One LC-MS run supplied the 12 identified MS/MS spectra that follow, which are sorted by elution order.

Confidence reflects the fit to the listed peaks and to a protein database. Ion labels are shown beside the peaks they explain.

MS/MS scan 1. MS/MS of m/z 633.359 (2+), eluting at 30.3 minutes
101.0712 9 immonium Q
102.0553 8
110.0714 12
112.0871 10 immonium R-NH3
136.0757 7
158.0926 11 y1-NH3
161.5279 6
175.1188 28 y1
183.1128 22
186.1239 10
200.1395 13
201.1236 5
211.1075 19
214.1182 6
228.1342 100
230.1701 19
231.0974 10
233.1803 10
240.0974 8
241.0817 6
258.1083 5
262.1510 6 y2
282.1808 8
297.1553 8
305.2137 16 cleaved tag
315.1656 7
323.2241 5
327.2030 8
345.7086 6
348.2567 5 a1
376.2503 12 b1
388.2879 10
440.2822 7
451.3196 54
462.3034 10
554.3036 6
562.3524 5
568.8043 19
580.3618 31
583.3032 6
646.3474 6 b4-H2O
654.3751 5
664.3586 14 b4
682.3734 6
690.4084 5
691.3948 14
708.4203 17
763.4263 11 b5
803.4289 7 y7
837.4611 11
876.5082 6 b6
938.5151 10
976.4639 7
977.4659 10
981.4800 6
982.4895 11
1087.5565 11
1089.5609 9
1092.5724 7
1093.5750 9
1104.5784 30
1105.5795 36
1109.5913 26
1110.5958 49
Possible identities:
* (tmtpro)-ASNSVLQSR: 0.90
Mods: a TMTpro tag on the N-terminus; Molecular formula: C46[13C]7H93N15[15N]2O18; Monoisotopic mass: 1264.7060 Da; Intensity explained: 16%

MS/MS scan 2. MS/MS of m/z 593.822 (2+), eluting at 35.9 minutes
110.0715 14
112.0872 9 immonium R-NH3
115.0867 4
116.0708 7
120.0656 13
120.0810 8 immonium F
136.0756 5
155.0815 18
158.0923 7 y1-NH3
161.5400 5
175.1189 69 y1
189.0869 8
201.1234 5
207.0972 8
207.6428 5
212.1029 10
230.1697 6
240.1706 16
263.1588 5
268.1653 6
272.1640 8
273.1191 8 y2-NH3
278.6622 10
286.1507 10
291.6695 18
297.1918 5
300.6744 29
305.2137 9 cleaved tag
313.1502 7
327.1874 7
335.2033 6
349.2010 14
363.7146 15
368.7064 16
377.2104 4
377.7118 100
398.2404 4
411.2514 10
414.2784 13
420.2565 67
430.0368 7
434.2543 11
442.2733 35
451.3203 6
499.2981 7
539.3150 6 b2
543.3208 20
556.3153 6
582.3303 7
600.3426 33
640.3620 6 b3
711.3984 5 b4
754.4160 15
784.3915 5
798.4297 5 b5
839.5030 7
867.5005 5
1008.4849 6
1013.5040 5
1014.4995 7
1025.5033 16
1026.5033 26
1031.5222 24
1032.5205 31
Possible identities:
* (tmtpro)-SFTASVDR: 0.90
Mods: a TMTpro tag on the N-terminus; Molecular formula: C45[13C]7H84N12[15N]2O17; Monoisotopic mass: 1185.6314 Da; Intensity explained: 15%

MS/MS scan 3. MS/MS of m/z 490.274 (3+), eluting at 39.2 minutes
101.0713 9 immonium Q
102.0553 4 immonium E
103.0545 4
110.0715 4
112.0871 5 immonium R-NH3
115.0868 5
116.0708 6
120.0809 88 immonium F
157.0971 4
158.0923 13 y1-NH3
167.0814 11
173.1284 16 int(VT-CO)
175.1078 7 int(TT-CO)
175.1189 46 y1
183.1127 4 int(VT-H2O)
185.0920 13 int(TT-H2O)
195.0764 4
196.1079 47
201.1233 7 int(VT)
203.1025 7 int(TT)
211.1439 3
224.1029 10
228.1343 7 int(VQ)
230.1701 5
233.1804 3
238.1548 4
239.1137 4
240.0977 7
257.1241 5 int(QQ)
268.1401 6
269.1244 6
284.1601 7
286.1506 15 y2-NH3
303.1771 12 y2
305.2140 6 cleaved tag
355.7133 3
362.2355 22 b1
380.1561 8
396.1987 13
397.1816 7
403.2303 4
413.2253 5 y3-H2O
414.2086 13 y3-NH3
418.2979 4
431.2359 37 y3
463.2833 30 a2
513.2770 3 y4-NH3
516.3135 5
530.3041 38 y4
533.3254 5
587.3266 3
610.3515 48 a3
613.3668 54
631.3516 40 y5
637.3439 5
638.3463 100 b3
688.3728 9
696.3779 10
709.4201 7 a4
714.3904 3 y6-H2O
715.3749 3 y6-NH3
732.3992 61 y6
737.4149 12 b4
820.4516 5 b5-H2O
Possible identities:
* (tmtpro)-GEFVTTVQQR: 0.99
Mods: a TMTpro tag on the N-terminus; Molecular formula: C58[13C]7H106N16[15N]2O20; Monoisotopic mass: 1467.8006 Da; Intensity explained: 72%

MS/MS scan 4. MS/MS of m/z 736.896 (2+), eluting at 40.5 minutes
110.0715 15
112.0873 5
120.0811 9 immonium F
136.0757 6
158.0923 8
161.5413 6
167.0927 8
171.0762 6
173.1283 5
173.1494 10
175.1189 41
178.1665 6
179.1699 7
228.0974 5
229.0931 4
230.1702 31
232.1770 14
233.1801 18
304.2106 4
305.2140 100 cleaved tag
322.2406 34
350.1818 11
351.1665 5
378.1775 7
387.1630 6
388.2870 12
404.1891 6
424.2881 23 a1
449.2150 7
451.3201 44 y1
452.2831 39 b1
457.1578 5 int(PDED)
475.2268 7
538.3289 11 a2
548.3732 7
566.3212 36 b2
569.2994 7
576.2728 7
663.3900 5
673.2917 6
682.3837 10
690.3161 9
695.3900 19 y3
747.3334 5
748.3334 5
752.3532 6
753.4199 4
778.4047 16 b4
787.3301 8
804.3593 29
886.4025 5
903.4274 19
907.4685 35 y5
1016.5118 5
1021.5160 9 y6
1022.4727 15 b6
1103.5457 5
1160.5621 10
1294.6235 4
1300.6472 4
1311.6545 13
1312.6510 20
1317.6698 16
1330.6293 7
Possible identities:
* (tmtpro)-FNPDEDK(tmtpro): 0.99
Mods: a TMTpro tag on the N-terminus and a TMTpro tag on K7; Molecular formula: C53[13C]14H103N11[15N]4O21; Monoisotopic mass: 1471.7804 Da; Intensity explained: 41%

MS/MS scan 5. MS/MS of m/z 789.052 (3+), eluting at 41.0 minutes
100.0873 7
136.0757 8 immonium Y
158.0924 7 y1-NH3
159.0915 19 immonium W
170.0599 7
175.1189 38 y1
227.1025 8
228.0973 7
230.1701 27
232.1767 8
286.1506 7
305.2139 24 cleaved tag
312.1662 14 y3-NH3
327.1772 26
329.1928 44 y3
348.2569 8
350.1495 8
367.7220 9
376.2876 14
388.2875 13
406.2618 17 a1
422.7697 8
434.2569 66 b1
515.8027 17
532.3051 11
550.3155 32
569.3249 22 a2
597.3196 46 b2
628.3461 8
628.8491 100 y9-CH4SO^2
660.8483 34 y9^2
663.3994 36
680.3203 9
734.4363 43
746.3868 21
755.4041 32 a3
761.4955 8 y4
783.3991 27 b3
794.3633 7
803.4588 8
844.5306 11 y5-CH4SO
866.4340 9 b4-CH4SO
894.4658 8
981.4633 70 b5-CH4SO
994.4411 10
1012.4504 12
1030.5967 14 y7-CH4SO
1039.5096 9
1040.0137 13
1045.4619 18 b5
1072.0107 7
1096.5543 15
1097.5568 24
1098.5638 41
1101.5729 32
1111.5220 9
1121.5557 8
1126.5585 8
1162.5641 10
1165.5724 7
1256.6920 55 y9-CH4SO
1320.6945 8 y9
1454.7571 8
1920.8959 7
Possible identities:
* (tmtpro)-EYWM(ox)DPEGEM(ox)K(tmtpro)PGR: 0.99
Mods: a TMTpro tag on the N-terminus, oxidation on M4, oxidation on M10 and a TMTpro tag on K11; Molecular formula: C91[13C]14H159N21[15N]4O32S2; Monoisotopic mass: 2364.1375 Da; Intensity explained: 54%

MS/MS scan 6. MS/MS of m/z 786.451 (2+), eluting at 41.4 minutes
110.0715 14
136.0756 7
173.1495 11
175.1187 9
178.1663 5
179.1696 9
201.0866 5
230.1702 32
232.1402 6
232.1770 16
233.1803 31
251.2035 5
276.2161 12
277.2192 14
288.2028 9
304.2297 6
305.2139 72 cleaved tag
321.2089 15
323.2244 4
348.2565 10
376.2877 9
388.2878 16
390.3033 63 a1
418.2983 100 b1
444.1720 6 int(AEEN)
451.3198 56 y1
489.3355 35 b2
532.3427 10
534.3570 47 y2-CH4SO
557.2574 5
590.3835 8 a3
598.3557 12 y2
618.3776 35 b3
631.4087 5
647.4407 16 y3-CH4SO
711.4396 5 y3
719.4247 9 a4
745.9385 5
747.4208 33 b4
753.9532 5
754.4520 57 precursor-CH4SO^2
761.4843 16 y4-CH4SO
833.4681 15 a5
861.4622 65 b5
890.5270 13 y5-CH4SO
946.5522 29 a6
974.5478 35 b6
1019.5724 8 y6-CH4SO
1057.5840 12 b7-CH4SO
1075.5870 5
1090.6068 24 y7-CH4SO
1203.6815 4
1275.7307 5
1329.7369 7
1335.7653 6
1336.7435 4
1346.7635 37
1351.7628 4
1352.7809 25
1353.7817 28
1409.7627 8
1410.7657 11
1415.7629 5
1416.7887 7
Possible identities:
* (tmtpro)-IAEENIM(ox)K(tmtpro): 0.99
Mods: a TMTpro tag on the N-terminus, oxidation on M7 and a TMTpro tag on K8; Molecular formula: C56[13C]14H120N12[15N]4O21S; Monoisotopic mass: 1570.8886 Da; Intensity explained: 64%

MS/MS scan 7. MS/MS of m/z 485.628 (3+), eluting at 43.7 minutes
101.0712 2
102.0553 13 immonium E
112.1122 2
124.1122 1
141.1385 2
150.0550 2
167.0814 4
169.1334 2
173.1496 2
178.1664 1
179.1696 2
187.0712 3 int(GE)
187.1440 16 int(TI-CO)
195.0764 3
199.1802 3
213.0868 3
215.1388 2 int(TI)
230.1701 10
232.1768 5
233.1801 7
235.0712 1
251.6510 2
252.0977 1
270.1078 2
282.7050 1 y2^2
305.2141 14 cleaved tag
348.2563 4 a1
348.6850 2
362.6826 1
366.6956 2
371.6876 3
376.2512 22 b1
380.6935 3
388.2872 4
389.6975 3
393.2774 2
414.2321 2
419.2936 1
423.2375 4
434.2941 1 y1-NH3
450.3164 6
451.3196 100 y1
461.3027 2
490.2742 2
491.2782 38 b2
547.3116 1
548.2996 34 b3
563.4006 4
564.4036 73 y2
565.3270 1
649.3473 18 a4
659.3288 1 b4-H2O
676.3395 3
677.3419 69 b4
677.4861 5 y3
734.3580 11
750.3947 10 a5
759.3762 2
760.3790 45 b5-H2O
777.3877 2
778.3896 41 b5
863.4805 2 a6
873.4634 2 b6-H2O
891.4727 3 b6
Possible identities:
* (tmtpro)-ADGETILK(tmtpro): 0.99
Mods: a TMTpro tag on the N-terminus and a TMTpro tag on K8; Molecular formula: C52[13C]14H113N11[15N]4O20; Monoisotopic mass: 1453.8637 Da; Intensity explained: 81%

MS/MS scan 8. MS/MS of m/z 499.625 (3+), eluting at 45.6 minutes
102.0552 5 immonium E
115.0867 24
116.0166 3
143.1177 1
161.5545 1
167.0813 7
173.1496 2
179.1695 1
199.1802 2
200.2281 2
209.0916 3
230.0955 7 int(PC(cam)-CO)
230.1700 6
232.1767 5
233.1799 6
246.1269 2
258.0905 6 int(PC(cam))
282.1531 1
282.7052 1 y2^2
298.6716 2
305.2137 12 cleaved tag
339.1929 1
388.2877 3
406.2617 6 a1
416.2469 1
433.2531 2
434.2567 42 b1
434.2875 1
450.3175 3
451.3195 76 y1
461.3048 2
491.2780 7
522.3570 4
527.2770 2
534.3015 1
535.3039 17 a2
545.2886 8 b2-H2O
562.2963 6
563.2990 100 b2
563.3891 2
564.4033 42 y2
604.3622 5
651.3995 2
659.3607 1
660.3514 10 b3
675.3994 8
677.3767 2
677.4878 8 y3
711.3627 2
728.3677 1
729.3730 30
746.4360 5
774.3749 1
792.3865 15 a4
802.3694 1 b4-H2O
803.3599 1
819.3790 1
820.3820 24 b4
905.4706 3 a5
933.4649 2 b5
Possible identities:
* (tmtpro)-EEPC(cam)LLK(tmtpro): 0.99
Mods: a TMTpro tag on the N-terminus, carbamidomethylation on C4 and a TMTpro tag on K7; Molecular formula: C54[13C]14H115N11[15N]4O19S; Monoisotopic mass: 1495.8565 Da; Intensity explained: 70%
Probable second peptide in the scan: (tmtpro)-ADLAAVEAK(tmtpro), 3+, precursor 499.30. Ions: 491.2780 = b2, 522.3570 = y2, 604.3622 = b3, 651.3995 = y3, 675.3994 = b4, 746.4360 = b5

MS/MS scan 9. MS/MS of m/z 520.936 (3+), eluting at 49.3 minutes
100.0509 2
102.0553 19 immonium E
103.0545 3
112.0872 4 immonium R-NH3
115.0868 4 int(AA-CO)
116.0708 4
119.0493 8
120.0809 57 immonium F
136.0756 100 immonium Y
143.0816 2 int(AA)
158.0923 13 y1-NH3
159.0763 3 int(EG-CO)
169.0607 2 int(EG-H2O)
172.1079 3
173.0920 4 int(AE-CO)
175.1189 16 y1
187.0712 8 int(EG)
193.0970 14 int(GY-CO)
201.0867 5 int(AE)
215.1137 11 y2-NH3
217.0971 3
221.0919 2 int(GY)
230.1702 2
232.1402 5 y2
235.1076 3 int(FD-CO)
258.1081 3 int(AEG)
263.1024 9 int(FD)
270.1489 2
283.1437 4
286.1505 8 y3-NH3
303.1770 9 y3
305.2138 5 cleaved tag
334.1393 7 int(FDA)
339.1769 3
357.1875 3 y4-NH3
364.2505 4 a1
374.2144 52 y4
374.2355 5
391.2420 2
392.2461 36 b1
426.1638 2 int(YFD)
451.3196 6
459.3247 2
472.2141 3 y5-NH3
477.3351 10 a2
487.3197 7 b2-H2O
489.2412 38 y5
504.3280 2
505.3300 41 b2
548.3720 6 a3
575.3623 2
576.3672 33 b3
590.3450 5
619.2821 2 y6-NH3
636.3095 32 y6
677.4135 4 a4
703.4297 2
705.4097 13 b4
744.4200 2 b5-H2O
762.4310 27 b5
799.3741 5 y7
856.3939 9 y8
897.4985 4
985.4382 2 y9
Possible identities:
* (tmtpro)-SLAEGYFDAAGR: 0.99
Mods: a TMTpro tag on the N-terminus; Molecular formula: C63[13C]7H106N16[15N]2O22; Monoisotopic mass: 1559.7905 Da; Intensity explained: 91%

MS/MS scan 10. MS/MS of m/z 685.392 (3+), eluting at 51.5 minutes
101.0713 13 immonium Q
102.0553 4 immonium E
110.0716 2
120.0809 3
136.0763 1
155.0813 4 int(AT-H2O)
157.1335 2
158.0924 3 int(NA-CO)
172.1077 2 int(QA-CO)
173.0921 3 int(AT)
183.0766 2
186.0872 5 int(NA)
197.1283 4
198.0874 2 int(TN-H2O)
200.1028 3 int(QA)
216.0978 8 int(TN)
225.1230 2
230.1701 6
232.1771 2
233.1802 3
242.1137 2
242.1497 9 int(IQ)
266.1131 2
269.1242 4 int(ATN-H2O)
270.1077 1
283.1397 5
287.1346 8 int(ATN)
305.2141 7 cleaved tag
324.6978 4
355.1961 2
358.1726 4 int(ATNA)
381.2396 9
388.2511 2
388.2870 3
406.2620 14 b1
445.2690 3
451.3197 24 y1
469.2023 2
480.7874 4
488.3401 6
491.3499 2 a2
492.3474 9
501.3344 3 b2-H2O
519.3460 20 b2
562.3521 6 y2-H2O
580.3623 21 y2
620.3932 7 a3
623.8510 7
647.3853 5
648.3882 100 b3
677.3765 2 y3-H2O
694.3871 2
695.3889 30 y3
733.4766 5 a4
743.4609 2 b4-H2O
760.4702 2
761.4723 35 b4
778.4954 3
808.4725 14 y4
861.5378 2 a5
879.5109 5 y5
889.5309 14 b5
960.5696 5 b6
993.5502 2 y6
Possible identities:
* (tmtpro)-TIEIQATNALDEK(tmtpro): 0.99
Mods: a TMTpro tag on the N-terminus and a TMTpro tag on K13; Molecular formula: C77[13C]14H154N18[15N]4O30; Monoisotopic mass: 2053.1552 Da; Intensity explained: 80%

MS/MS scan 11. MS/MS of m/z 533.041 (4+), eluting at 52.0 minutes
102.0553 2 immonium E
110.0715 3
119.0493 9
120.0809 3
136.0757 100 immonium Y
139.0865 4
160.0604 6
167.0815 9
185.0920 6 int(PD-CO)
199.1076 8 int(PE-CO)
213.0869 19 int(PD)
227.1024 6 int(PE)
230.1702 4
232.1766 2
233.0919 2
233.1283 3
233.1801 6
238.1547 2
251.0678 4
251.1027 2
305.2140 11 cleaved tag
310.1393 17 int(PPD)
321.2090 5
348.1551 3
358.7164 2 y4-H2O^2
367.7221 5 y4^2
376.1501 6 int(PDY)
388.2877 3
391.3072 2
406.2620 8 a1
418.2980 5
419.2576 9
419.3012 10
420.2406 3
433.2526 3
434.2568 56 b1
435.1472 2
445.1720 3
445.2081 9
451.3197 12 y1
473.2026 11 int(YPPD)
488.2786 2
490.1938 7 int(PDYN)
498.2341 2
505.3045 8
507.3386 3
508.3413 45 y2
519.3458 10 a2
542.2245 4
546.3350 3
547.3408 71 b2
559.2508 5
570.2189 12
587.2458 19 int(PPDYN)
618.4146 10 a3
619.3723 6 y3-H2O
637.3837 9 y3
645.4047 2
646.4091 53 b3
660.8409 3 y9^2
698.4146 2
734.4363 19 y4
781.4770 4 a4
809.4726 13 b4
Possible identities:
* (tmtpro)-ELVYPPDYNPEGK(tmtpro): 0.99
Mods: a TMTpro tag on the N-terminus and a TMTpro tag on K13; Molecular formula: C86[13C]14H151N17[15N]4O29; Monoisotopic mass: 2128.1338 Da; Intensity explained: 77%

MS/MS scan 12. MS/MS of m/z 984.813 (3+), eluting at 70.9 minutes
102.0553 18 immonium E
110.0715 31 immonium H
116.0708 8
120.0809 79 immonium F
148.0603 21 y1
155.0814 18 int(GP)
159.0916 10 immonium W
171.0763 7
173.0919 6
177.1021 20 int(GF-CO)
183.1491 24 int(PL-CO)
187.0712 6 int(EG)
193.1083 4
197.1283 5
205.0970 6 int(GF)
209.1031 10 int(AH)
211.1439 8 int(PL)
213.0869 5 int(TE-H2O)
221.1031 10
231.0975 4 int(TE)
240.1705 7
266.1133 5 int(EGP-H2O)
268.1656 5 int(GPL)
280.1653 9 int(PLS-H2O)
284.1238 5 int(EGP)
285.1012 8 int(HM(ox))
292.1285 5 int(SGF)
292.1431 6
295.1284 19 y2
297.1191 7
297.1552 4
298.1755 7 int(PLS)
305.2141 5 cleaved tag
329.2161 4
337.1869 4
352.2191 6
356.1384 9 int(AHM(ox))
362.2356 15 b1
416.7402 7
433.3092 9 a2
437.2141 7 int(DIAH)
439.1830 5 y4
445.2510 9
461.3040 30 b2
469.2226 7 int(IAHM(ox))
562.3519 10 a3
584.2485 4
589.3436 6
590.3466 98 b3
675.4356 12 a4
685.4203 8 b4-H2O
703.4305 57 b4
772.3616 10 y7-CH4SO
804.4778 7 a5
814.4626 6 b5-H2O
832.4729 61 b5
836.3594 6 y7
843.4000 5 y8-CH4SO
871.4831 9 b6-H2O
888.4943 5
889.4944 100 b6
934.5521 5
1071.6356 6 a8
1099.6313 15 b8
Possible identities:
* (tmtpro)-GVEIEGPLSTETNWDIAHM(ox)ISGFE: 0.90
Mods: a TMTpro tag on the N-terminus and oxidation on M19; Molecular formula: C124[13C]7H199N29[15N]2O44S; Monoisotopic mass: 2951.4183 Da; Intensity explained: 88%

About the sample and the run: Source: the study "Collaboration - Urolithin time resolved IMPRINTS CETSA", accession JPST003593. The specimen is from Homo sapiens. Time-resolved IMPRINTS-CETSA was used to profile changes in protein thermal stability and abundance in HEK293 cells treated with urolithin. Cells from three biological replicates treated with DMSO or urolithin for 30 min, 2 h, 6 h and 12 h were heated and multiplexed with TMT16 labels, and each multiplex was fractionated before LC-MS. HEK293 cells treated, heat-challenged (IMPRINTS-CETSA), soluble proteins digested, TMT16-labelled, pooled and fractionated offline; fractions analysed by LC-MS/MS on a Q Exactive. Sample conditions: strain: HEK293; material: cells; fraction: 8. Digestion protease: trypsin. Fragmentation was carried out by HCD, with Q Exactive as the instrument.